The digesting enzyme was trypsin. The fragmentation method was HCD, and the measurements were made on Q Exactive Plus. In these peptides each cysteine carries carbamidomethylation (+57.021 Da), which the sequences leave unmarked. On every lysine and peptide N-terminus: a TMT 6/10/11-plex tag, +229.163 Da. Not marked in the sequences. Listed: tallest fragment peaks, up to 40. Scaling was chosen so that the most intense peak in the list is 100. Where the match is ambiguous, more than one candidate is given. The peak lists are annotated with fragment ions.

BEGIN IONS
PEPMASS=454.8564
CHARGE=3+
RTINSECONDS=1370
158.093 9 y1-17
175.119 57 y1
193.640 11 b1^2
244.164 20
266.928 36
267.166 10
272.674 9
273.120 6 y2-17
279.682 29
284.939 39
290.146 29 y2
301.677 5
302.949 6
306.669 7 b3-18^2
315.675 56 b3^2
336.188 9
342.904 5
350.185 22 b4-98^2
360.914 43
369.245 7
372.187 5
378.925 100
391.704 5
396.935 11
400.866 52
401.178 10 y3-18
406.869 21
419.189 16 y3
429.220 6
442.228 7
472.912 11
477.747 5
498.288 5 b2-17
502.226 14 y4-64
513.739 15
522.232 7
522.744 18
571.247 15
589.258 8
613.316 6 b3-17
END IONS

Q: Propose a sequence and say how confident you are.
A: {"REDS[Phospho]M[Oxidation]EDR": "high"}

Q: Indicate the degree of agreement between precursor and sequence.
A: The expected m/z is 454.8568, making the error -0.9 ppm.

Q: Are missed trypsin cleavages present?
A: Cleavage was missed after R1, for a total of 1.